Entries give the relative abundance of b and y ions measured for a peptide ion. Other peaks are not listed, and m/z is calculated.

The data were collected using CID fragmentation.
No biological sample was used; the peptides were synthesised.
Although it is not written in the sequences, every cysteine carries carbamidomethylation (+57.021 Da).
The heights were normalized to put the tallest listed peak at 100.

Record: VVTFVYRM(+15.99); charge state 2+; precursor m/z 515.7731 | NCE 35
166.053=3 <y1>
199.144=17 <b2>
300.192=11 <b3>
322.154=9 <y2>
366.181=1 <y5(2+)>
416.705=26 <y6(2+)>
433.250=2 <b7(2+)>
447.260=11 <b4>
466.239=4 <y7(2+)>
485.218=38 <y3>
546.329=18 <b5>
584.286=28 <y4>
709.392=7 <b6>
731.354=27 <y5>
832.402=100 <y6>
865.493=23 <b7>
931.471=1 <y7>

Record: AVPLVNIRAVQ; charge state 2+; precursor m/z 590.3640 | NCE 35
432.277=1 <b8(2+)>
456.785=1 <y8(2+)>
467.795=2 <b9(2+)>
473.283=5 <y4>
480.318=3 <b5>
505.311=100 <y9(2+)>
517.329=5 <b10(2+)>
554.846=2 <y10(2+)>
700.410=3 <y6>
707.445=2 <b7>
799.478=2 <y7>
863.546=2 <b8>
934.583=2 <b9>
1009.615=3 <y9>
1033.652=9 <b10>

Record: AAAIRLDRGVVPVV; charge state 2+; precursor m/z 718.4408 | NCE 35
314.207=36 <y3>
413.276=9 <y4>
434.262=18 <b8(2+)>
462.772=12 <b9(2+)>
477.293=6 <y9(2+)>
483.304=18 <b5>
512.344=58 <y5>
555.343=6 <y10(2+)>
561.841=100 <b11(2+)>
596.388=12 <b6>
610.367=27 <b12(2+)>
611.885=18 <y11(2+)>
647.404=18 <y12(2+)>
659.901=79 <b13(2+)>
682.922=15 <y13(2+)>
711.415=100 <b7>
725.467=82 <y7>
840.494=12 <y8>
867.516=12 <b8>
953.578=30 <y9>
1023.606=6 <b10>
1122.674=12 <b11>

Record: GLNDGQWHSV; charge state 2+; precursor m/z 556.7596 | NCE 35
171.113=7 <b2>
205.118=6 <y2>
285.156=7 <b3>
342.177=22 <y3>
357.172=4 <y6(2+)>
400.183=19 <b4>
414.685=4 <y7(2+)>
454.704=5 <b8(2+)>
457.204=5 <b5>
471.707=100 <y8(2+)>
498.220=16 <b9(2+)>
528.257=60 <y4>
585.263=13 <b6>
656.315=11 <y5>
713.337=47 <y6>
771.342=6 <b7>
828.363=32 <y7>
908.401=11 <b8>
942.406=41 <y8>
995.433=2 <b9>

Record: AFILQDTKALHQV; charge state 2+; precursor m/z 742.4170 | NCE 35
219.113=6 <b2>
246.145=4 <y2>
332.197=19 <b3>
348.214=2 <y6(2+)>
383.204=21 <y3>
398.737=1 <y7(2+)>
445.281=8 <b4>
456.251=1 <y8(2+)>
494.777=3 <b9(2+)>
496.288=10 <y4>
520.280=2 <y9(2+)>
551.319=3 <b10(2+)>
567.325=18 <y5>
573.340=6 <b5>
576.822=23 <y10(2+)>
619.848=31 <b11(2+)>
633.364=23 <y11(2+)>
683.878=100 <b12(2+)>
688.366=8 <b6>
695.420=7 <y6>
706.898=11 <y12(2+)>
789.414=8 <b7>
796.468=18 <y7>
911.495=26 <y8>
917.509=5 <b8>
988.546=10 <b9>
1039.553=17 <y9>
1101.630=37 <b10>
1152.637=14 <y10>
1238.689=28 <b11>
1265.721=3 <y11>

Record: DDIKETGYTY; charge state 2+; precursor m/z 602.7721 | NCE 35
182.081=25 <y1>
231.061=5 <b2>
283.129=70 <y2>
344.145=11 <b3>
351.669=4 <b6(2+)>
380.180=2 <b7(2+)>
446.192=9 <y3>
461.711=3 <b8(2+)>
472.240=7 <b4>
487.745=9 <y8(2+)>
503.214=57 <y4>
512.235=100 <b9(2+)>
702.330=35 <b6>
733.304=12 <y6>
759.352=10 <b7>
861.399=36 <y7>
922.415=88 <b8>
974.483=13 <y8>
1023.463=88 <b9>

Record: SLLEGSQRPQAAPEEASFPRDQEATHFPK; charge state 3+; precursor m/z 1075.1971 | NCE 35
391.234=5 <y3>
528.293=2 <y4>
584.309=2 <b11(2+)>
614.807=1 <y10(2+)>
619.828=2 <b12(2+)>
629.341=2 <y5>
663.333=2 <y11(2+)>
700.378=3 <y6>
715.362=2 <b7>
732.876=1 <b14(2+)>
780.384=3 <y13(2+)>
797.397=3 <b15(2+)>
815.902=13 <y14(2+)>
829.420=4 <y7>
832.916=3 <b16(2+)>
871.463=9 <b8>
876.432=2 <b17(2+)>
880.424=8 <y15(2+)>
944.945=32 <y16(2+)>
957.479=4 <y8>
968.516=2 <b9>
993.471=3 <y17(2+)>
998.492=4 <b19(2+)>
1028.990=4 <y18(2+)>
1064.508=1 <y19(2+)>
1096.575=2 <b10>
1128.538=1 <y20(2+)>
1134.056=31 <b21(2+)>
1167.612=2 <b11>
1177.064=7 <y21(2+)>
1198.085=6 <b22(2+)>
1228.607=2 <y10>
1238.649=8 <b12>
1255.115=2 <y22(2+)>
1262.607=16 <b23(2+)>
1298.125=18 <b24(2+)>
1319.144=2 <y23(2+)>
1325.660=6 <y11>
1335.702=3 <b13>
1348.649=52 <b25(2+)>
1362.660=1 <y24(2+)>
1391.171=3 <y25(2+)>
1417.179=43 <b26(2+)>
1464.744=7 <b14>
1472.728=2 <y12>
1490.713=100 <b27(2+)>
1512.234=2 <y27(2+)>
1559.760=1 <y13>
1593.787=7 <b15>
1898.924=1 <b18>

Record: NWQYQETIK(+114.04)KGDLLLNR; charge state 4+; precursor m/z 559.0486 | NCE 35
201.627=2 <y3(2+)>
258.169=3 <y4(2+)>
289.162=4 <y2>
301.130=13 <b2>
314.711=3 <y5(2+)>
372.224=1 <y6(2+)>
390.903=1 <y9(3+)>
402.246=28 <y3>
428.598=5 <y10(3+)>
429.188=9 <b3>
462.281=12 <y11(3+)>
464.782=5 <y8(2+)>
478.577=2 <b10(3+)>
497.584=1 <b11(3+)>
505.295=4 <y12(3+)>
515.330=13 <y4>
535.927=5 <b12(3+)>
547.981=10 <y13(3+)>
573.621=2 <b13(3+)>
585.851=22 <y9(2+)>
592.251=5 <b4>
602.335=34 <y14(3+)>
611.316=5 <b14(3+)>
628.414=6 <y5>
642.393=11 <y10(2+)>
645.022=100 <y15(3+)>
649.011=2 <b15(3+)>
653.315=3 <b9(2+)>
687.025=2 <b16(3+)>
692.917=28 <y11(2+)>
707.048=23 <y16(3+)>
717.362=5 <b10(2+)>
720.310=8 <b5>
743.441=8 <y6>
745.873=7 <b11(2+)>
757.438=19 <y12(2+)>
800.462=2 <y7>
803.386=5 <b12(2+)>
821.468=4 <y13(2+)>
849.353=2 <b6>
859.928=2 <b13(2+)>
902.999=1 <y14(2+)>
916.471=2 <b14(2+)>
928.557=3 <y8>
950.400=1 <b7>

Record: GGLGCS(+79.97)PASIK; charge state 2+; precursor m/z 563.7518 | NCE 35
228.134=13 <b3>
258.163=3 <y5(2+)>
260.197=8 <y2>
285.156=16 <b4>
347.229=2 <y3>
418.266=4 <y4>
421.678=5 <y7(2+)>
445.186=42 <b5>
450.188=16 <y8(2+)>
506.730=53 <y9(2+)>
515.319=100 <y5>
535.241=73 <y10(2+)>
612.185=13 <b6>
682.317=60 <y6>
709.237=2 <b7>
780.275=2 <b8>
842.348=8 <y7>
867.307=4 <b9>
899.369=47 <y8>
980.391=10 <b10>

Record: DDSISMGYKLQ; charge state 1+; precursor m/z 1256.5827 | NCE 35
388.255=4 <y3>
518.209=1 <b5>
551.319=3 <y4>
608.340=10 <y5>
649.250=1 <b6>
706.271=2 <b7>
739.381=7 <y6>
826.413=16 <y7>
869.335=12 <b8>
939.497=3 <y8>
997.430=7 <b9>
1026.529=33 <y9>
1110.514=100 <b10>
1141.556=18 <y10>

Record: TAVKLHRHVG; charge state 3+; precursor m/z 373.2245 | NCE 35
173.092=10 <b2>
175.108=1 <y2>
234.638=29 <y4(2+)>
303.167=5 <y5(2+)>
359.709=8 <y6(2+)>
423.756=15 <y7(2+)>
468.268=7 <y4>
472.283=2 <b8(2+)>
473.291=100 <y8(2+)>
508.809=8 <y9(2+)>
605.327=3 <y5>
650.398=7 <b6>
718.411=3 <y6>

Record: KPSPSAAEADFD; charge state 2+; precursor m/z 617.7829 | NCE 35
226.155=6 <b2>
281.113=36 <y2>
313.187=5 <b3>
384.698=1 <b8(2+)>
396.140=7 <y3>
467.177=13 <y4>
477.730=23 <b10(2+)>
497.272=5 <b5>
551.264=100 <b11(2+)>
568.309=16 <b6>
596.220=13 <y5>
639.346=21 <b7>
667.257=9 <y6>
738.294=2 <y7>
768.389=37 <b8>
839.426=35 <b9>
922.379=6 <y9>
954.453=75 <b10>
1009.411=6 <y10>
1101.521=4 <b11>

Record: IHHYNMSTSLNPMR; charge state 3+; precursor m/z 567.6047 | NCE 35
251.150=4 <b2>
333.161=8 <b5(2+)>
398.682=33 <b6(2+)>
403.212=71 <y3>
409.713=12 <y7(2+)>
442.198=42 <b7(2+)>
453.229=4 <y8(2+)>
492.721=62 <b8(2+)>
517.255=100 <y4>
518.749=46 <y9(2+)>
536.237=33 <b9(2+)>
551.273=4 <b4>
592.779=71 <b10(2+)>
630.339=42 <y5>
649.801=71 <b11(2+)>
665.315=8 <b5>
717.371=58 <y6>
725.832=12 <y12(2+)>
763.848=4 <b13(2+)>
796.356=17 <b6>
818.419=38 <y7>
883.388=8 <b7>
905.451=12 <y8>

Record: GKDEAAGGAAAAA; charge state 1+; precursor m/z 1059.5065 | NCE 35
488.246=1 <y7>
501.230=3 <b5>
559.283=1 <y8>
572.267=15 <b6>
629.289=7 <b7>
630.321=1 <y9>
686.310=5 <b8>
757.348=19 <b9>
828.385=50 <b10>
899.422=77 <b11>
970.459=100 <b12>
1002.485=2 <y12>